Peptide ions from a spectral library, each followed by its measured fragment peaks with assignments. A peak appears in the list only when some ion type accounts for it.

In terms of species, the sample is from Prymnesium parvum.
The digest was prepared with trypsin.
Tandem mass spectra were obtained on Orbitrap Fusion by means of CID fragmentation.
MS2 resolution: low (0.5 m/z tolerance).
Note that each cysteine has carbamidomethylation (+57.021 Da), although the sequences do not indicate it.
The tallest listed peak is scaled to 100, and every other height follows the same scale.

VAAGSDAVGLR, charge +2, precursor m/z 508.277
171.14 [26] [b(2)+]
175.16 [8] [y(1)+]
242.17 [12] [b(3)+]
288.28 [4] [y(2)+]
299.19 [5] [b(4)+]
345.25 [37] [y(3)+]
368.25 [5] [b(5)-H2O+]
386.29 [5] [b(5)+]
414.25 [20] [y(9)-H2O++]
423.25 [48] [y(9)++]
444.32 [15] [y(4)+]
458.70 [11] [y(10)++]
473.25 [3] [a(6)+]
499.27 [76] [precursor-H2O++]
501.27 [9] [b(6)+]
515.36 [13] [y(5)+]
572.28 [7] [b(7)+]
630.42 [16] [y(6)+]
653.43 [4] [b(8)-H2O+]
671.31 [16] [b(8)+]
699.43 [25] [y(7)-H2O+]
717.46 [15] [y(7)+]
774.45 [35] [y(8)+]
827.51 [4] [y(9)-H2O+]
841.47 [8] [b(10)+]
845.53 [100] [y(9)+]
916.52 [8] [y(10)+]
ID confidence: firm

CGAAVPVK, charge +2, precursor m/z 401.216
129.26 [8] [y(1)-H2O+]
130.13 [11] [y(1)-NH3+]
147.07 [16] [y(1)+]
201.06 [7] [b(2)-NH3+]
218.06 [25] [b(2)+]
246.15 [16] [y(2)+]
257.18 [8] [y(5)++]
272.09 [7] [b(3)-NH3+]
289.09 [50] [b(3)+]
343.20 [100] [y(3)+]
360.16 [20] [b(4)+]
392.25 [89] [precursor-H2O++]
442.27 [31] [y(4)+]
443.23 [6] [y(4)+ M+1]
459.21 [39] [b(5)+]
460.15 [10] [b(5)+ M+1]
513.37 [44] [y(5)+]
556.23 [12] [b(6)+]
584.46 [29] [y(6)+]
641.39 [13] [y(7)+]
642.42 [7] [y(7)+ M+1]
655.27 [8] [b(7)+]
ID confidence: firm

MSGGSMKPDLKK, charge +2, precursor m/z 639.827
275.24 [15] [y(2)+]
276.14 [10] [b(3)+]
388.32 [65] [y(3)+]
530.80 [9] [y(10)++]
551.21 [10] [b(6)+]
600.48 [50] [y(5)+]
630.80 [100] [precursor-H2O++]
679.31 [24] [b(7)+]
859.57 [12] [y(7)+]
891.42 [89] [b(9)+]
1004.52 [44] [b(10)+]
1132.60 [85] [b(11)+]
ID confidence: firm

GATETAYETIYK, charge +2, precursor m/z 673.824
212.05 [2] [b(3)-H2O+]
230.11 [3] [b(3)+]
310.21 [16] [y(2)+]
341.24 [8] [b(4)-H2O+]
359.10 [5] [b(4)+]
423.30 [11] [y(3)+]
442.18 [10] [b(5)-H2O+]
460.20 [11] [b(5)+]
513.23 [19] [b(6)-H2O+]
524.38 [19] [y(4)+]
525.27 [5] [y(4)+ M+1]
531.19 [20] [b(6)+]
532.17 [4] [b(6)+ M+1]
609.81 [14] [y(10)++]
653.36 [19] [y(5)+]
654.39 [5] [y(5)+ M+1]
664.83 [100] [precursor-H2O++]
694.32 [7] [b(7)+]
695.36 [2] [b(7)+ M+1]
805.36 [5] [b(8)-H2O+]
806.42 [3] [b(8)-H2O+ M+1]
816.44 [45] [y(6)+]
823.36 [11] [b(8)+]
824.42 [4] [b(8)+ M+1]
887.48 [25] [y(7)+]
888.46 [10] [y(7)+ M+1]
924.39 [7] [b(9)+]
988.49 [25] [y(8)+]
989.50 [14] [y(8)+ M+1]
1019.48 [9] [b(10)-H2O+]
1037.46 [8] [b(10)+]
1038.48 [5] [b(10)+ M+1]
1117.55 [8] [y(9)+]
1118.59 [2] [y(9)+ M+1]
ID confidence: firm

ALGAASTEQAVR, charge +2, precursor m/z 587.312
175.13 [23] [y(1)+]
242.23 [17] [b(3)+]
274.23 [22] [y(2)+]
285.32 [25] [a(4)+]
313.26 [35] [b(4)+]
345.17 [17] [y(3)+]
356.19 [17] [a(5)+]
384.20 [55] [b(5)+]
471.20 [14] [b(6)+]
473.31 [14] [y(4)+]
495.33 [20] [y(10)++]
572.36 [13] [b(7)+]
578.29 [100] [precursor-H2O++]
602.48 [27] [y(5)+]
703.39 [29] [y(6)+]
704.34 [9] [y(6)+ M+1]
790.42 [84] [y(7)+]
843.45 [11] [y(8)-H2O+]
861.47 [60] [y(8)+]
900.54 [16] [b(10)+]
989.56 [20] [y(10)+]
990.58 [13] [y(10)+ M+1]
999.64 [22] [b(11)+]
ID confidence: firm

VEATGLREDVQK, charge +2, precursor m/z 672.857
258.21 [30] [y(2)-NH3+]
275.21 [9] [y(2)+]
357.23 [26] [y(3)-NH3+]
374.34 [58] [y(3)+]
489.26 [18] [y(4)+]
558.86 [65] [y(10)++]
618.33 [10] [y(5)+]
663.83 [25] [precursor-H2O++]
774.37 [10] [y(6)+]
971.57 [100] [b(9)+]
1045.58 [15] [y(9)+]
1070.55 [60] [b(10)+]
1071.53 [30] [b(10)+ M+1]
1098.63 [11] [y(10)-H2O+]
1116.65 [16] [y(10)+]
1198.65 [71] [b(11)+]
1199.66 [36] [b(11)+ M+1]
ID confidence: firm